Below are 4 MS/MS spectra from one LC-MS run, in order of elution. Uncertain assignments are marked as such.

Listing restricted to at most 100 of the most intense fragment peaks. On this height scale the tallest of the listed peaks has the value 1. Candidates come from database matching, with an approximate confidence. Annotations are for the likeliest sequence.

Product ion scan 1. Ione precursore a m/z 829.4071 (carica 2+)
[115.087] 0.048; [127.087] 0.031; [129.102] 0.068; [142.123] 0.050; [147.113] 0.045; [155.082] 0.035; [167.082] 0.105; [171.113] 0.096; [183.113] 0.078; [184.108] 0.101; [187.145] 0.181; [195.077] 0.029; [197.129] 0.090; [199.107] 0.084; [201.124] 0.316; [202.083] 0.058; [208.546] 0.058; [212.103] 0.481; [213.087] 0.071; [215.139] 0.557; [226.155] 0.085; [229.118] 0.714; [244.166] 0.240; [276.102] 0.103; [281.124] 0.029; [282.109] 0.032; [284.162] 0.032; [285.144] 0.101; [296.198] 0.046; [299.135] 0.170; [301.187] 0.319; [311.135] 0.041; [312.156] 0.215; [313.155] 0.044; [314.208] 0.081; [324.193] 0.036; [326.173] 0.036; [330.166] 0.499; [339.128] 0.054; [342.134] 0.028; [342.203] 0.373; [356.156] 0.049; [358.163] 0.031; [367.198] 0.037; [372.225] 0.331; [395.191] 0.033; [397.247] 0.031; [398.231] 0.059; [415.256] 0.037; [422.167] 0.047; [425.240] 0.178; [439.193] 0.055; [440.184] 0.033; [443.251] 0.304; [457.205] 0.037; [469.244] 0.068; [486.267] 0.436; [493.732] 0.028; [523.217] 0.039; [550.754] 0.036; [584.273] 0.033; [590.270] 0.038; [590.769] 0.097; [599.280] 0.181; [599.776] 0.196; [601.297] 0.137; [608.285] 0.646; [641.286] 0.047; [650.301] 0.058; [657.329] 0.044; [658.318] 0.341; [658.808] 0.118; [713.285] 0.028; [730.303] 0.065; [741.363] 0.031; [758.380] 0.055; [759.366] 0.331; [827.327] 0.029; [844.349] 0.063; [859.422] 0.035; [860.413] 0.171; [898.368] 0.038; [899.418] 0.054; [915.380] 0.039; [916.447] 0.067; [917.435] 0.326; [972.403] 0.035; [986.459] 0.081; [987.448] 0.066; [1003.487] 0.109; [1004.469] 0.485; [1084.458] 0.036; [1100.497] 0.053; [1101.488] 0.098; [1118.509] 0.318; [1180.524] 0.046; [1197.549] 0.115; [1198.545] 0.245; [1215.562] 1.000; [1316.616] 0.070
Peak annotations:
- 147.113: y1 +K
- 244.166: y2 +P
- 301.187: y3 +G
- 372.225: y4 +A
- 486.267: y5 +N
- 601.297: y6 +N(deam)
- 658.318: y7 +G
- 759.366: y8 +T
- 860.413: y9 +T
- 917.435: y10 +G
- 1004.469: y11 +S
- 1118.509: y12 +N
- 1215.562: y13 +P
- 608.285: y13^2
- 1316.616: y14 +T
- 658.808: y14^2
- 229.118: b2 +LD
- 342.203: b3 +I
- 443.251: b4 +T
- 129.102: y1-H2O
- 226.155: y2-H2O
- 284.162: y3-NH3
- 469.244: y5-NH3
- 584.273: y6-NH3
- 641.286: y7-NH3
- 899.418: y10-H2O
- 986.459: y11-H2O
- 987.448: y11-NH3
- 493.732: y11-H2O^2
- 1100.497: y12-H2O
- 1101.488: y12-NH3
- 550.754: y12-H2O^2
- 1197.549: y13-H2O
- 1198.545: y13-NH3
- 599.280: y13-H2O^2
- 599.776: y13-NH3^2
- 650.301: y14-NH3^2
- 324.193: b3-H2O
- 425.240: b4-H2O
- 201.124: a2
- 314.208: a3
- 415.256: a4
- 127.087: internal-GP-CO
- 155.082: internal-GP
- 171.113: internal-TP-CO
- 184.108: internal-PN-CO
- 187.145: internal-IT-CO
- 197.129: internal-IT-H2O
- 199.107: internal-TP
- 202.083: internal-NS
- 212.103: internal-PN
- 215.139: internal-IT
- 281.124: internal-PNS-H2O
- 299.135: internal-PNS
- 312.156: internal-DIT-H2O
- 330.166: internal-DIT
- 356.156: internal-PNSG
- 457.205: internal-PNSGT
Likeliest peptide: LDITPNSGTTGN(deam)NAGPK (95%)
Share of listed intensity explained: 84%
From protein: N-myc downstream-regulated gene 1 protein (NDRG1, A0ABI7WCY6)
Neutral mass: 1656.800 Da

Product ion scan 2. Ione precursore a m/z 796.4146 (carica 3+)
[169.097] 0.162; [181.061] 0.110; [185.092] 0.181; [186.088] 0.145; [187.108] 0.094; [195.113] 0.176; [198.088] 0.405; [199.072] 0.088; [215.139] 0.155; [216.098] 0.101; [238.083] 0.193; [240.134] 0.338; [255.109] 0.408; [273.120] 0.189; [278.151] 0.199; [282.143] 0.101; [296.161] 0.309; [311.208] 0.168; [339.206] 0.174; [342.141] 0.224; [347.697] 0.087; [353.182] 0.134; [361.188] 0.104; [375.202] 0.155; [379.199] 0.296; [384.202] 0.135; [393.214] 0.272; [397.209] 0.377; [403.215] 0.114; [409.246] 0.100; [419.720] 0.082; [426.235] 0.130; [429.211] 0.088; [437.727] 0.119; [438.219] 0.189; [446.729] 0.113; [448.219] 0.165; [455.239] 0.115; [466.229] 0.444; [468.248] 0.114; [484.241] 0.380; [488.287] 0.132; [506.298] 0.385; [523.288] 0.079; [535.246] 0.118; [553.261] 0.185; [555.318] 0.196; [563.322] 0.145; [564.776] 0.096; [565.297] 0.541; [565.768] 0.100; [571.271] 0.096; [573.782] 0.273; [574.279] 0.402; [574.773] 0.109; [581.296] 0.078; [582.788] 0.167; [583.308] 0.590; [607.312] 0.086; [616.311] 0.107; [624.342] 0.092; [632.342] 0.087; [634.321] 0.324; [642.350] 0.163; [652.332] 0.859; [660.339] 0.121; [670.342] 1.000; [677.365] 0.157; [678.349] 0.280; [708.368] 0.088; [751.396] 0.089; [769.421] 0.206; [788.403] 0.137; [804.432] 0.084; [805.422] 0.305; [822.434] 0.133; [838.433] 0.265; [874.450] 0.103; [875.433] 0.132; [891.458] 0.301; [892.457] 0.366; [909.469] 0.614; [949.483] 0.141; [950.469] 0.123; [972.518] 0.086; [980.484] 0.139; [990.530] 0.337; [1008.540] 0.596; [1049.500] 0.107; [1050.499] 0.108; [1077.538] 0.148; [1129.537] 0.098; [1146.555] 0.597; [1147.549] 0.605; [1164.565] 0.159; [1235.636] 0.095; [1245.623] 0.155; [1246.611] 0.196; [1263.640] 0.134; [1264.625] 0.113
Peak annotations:
- 215.139: y2 +VP
- 574.279: y6
- 185.092: b2 +SP
- 282.143: b3 +P
- 484.241: b5 +TT
- 571.271: b6 +S
- 670.342: b7 +V
- 838.433: b9 +PA
- 909.469: b10 +A
- 1008.540: b11 +V
- 1263.640: y13-H2O
- 1264.625: y13-NH3
- 466.229: b5-H2O
- 553.261: b6-H2O
- 652.332: b7-H2O
- 891.458: b10-H2O
- 990.530: b11-H2O
- 642.350: a7
- 240.134: internal-PAA
- 255.109: internal-QSG-H2O
- 273.120: internal-QSG
- 278.151: internal-PPT-H2O
- 296.161: internal-PPT
- 393.214: internal-PPPT
- 397.209: internal-PPTT
- 409.246: internal-PPTL
- 506.298: internal-PPPTL
- 563.322: internal-PPPTLG
- 583.308: internal-PPTTSV
- 892.457: b10-H2O isotope
Likeliest peptide: SPPTTSVPAAVPPPTLGNQSGQSVP at M+1 (75%); else SPPTTSVPAAVPPPTLGN(deam)QSGQSVP (10%)
Deamidation and a 13C precursor both add about 1 Da.
From protein: Calcium-transporting ATPase (ATP2B4, A0ABI7YTN8)
Neutral mass: 2386.222 Da (M+1 peak)

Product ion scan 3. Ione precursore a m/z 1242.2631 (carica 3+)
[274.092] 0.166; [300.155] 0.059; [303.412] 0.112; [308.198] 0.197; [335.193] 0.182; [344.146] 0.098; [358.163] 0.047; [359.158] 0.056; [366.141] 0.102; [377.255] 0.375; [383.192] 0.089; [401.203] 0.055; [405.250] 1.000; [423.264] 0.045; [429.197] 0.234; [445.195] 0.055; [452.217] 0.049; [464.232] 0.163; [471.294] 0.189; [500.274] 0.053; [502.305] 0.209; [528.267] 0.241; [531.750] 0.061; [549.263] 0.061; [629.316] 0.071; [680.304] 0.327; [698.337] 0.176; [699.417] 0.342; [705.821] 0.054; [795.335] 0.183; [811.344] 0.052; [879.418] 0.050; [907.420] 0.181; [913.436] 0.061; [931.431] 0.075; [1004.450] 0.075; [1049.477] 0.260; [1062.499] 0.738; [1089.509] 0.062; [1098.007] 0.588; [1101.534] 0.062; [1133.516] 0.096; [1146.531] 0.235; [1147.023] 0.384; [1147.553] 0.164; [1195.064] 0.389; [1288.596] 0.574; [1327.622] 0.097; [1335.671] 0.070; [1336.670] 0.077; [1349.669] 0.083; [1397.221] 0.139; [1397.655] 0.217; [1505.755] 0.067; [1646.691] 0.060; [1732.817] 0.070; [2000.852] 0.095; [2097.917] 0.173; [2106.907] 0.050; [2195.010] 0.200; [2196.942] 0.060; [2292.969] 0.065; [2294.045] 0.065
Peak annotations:
- 335.193: y3 +TSK
- 464.232: y4 +E
- 680.304: y6 +SE
- 795.335: y7 +D
- 1062.499: y10 +PGL
- 531.750: y10^2
- 1288.596: y12 +PE
- 2097.917: y19
- 1049.477: y19^2
- 2195.010: y20 +P
- 1098.007: y20^2
- 1146.531: y21^2 +P
- 1195.064: y22^2 +P
- 300.155: b3 +ALD
- 429.197: b4 +E
- 528.267: b5 +V
- 629.316: b6 +T
- 931.431: b9 +SSQ
- 1335.671: b13
- 1089.509: y20-NH3^2
- 698.337: b7-H2O
- 913.436: b9-H2O
- 401.203: a4
- 500.274: a5
- 308.198: internal-PPL
- 344.146: internal-DEV
- 358.163: internal-LDE
- 359.158: internal-QET
- 383.192: internal-PGLD
- 405.250: internal-PPPL
- 445.195: internal-DEVT
- 452.217: internal-PPQE
- 502.305: internal-PPPLP
- 549.263: internal-PPPQE
- 1147.023: y21^2 isotope
- 1336.670: b13 isotope
Likeliest peptide: ALDEVTSSQPPPLPPPPPQETQEPEPGLDSEETSK at M+1 (90%)
Share of listed intensity explained: 71%
From protein: ADF-H domain-containing protein (DBN1, A0ABI7Y810)
Neutral mass: 3723.767 Da (M+1 peak)

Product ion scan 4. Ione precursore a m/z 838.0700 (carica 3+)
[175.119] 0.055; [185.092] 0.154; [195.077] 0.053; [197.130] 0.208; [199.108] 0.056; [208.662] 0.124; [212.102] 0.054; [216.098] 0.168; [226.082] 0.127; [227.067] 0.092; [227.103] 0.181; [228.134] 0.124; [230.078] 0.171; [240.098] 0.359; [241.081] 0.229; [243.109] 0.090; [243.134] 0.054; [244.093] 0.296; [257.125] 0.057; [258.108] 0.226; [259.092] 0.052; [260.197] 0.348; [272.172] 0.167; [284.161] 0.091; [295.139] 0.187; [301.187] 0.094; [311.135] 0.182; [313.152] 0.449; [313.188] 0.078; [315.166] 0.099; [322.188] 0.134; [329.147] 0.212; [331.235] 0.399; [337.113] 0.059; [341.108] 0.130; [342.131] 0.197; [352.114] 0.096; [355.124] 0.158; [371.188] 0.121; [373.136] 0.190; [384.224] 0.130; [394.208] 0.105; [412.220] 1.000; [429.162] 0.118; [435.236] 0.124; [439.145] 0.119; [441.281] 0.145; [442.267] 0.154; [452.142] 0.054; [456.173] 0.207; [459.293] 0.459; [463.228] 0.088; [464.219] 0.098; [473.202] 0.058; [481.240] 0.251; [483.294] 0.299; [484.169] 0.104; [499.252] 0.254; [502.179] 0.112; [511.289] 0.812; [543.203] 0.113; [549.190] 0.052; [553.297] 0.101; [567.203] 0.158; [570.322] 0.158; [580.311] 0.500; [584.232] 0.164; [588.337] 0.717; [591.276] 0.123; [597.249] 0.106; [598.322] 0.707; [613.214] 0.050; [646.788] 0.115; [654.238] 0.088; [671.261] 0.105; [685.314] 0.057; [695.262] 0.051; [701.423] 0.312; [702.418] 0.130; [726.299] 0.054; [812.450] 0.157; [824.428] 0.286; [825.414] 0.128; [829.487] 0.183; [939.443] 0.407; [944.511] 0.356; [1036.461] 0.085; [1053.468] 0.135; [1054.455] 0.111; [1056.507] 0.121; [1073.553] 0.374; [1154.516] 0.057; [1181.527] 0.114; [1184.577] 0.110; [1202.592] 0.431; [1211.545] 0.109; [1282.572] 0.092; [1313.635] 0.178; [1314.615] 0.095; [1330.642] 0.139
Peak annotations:
- 260.197: y2 +IK
- 331.235: y3 +A
- 459.293: y4 +Q
- 588.337: y5 +E
- 701.423: y6 +I
- 829.487: y7 +Q
- 944.511: y8 +D
- 1073.553: y9 +E
- 1202.592: y10 +E
- 1330.642: y11 +Q
- 197.130: b2 +VP
- 284.161: b3 +S
- 412.220: b4 +Q
- 511.289: b5 +V
- 598.322: b6 +S
- 939.443: b9 +PED
- 441.281: y4-H2O
- 442.267: y4-NH3
- 570.322: y5-H2O
- 812.450: y7-NH3
- 1184.577: y10-H2O
- 1313.635: y11-NH3
- 394.208: b4-H2O
- 580.311: b6-H2O
- 1036.461: b10-NH3
- 384.224: a4
- 483.294: a5
- 185.092: internal-PS
- 199.108: internal-PE-CO
- 216.098: internal-SQ
- 227.103: internal-PE
- 228.134: internal-QV
- 230.078: internal-DN
- 240.098: internal-QE-H2O
- 241.081: internal-EE-H2O
- 243.109: internal-NQ
- 243.134: internal-IE
- 244.093: internal-DQ
- 257.125: internal-QQ
- 258.108: internal-QE
- 259.092: internal-EE
- 295.139: internal-PSQ-H2O
- 311.135: internal-EQA-H2O
- 313.152: internal-PSQ
- 313.188: internal-QAI
- 315.166: internal-SQV
- 329.147: internal-EQA
- 342.131: internal-PED
- 355.124: internal-EDQ-H2O
- 373.136: internal-EDQ
- 429.162: internal-SPED
- 456.173: internal-PEDN
- 499.252: internal-QIEQ
- 502.179: internal-QEED
- 584.232: internal-PEDNQ
Likeliest peptide: VPSQVSPEDNQQEEDQIEQAIK at M+1 (98%)
Share of listed intensity explained: 74%
From protein: Secretogranin-2 (SCG2, A0ABI7XXW6)
Neutral mass: 2511.188 Da (M+1 peak)

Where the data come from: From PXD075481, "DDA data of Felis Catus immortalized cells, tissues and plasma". Sample origin: Felis catus. Resource study building a PeptideAtlas of the domestic cat proteome from immortalized feline cell lines, several tissues and serum using DDA proteomics. Tissues come from a single healthy cat, acquired as technical replicate runs; the aim is identification coverage, not comparison between groups. Tissue homogenized in 8 M urea, reduced (TCEP), alkylated (iodoacetamide), trypsin digested, C18 cleaned; nanoLC DDA on Q Exactive HF, mostly 4 h gradients, three replicate runs per tissue. Protease: trypsin. Instrument used: Q Exactive HF. Fragmentation used: HCD.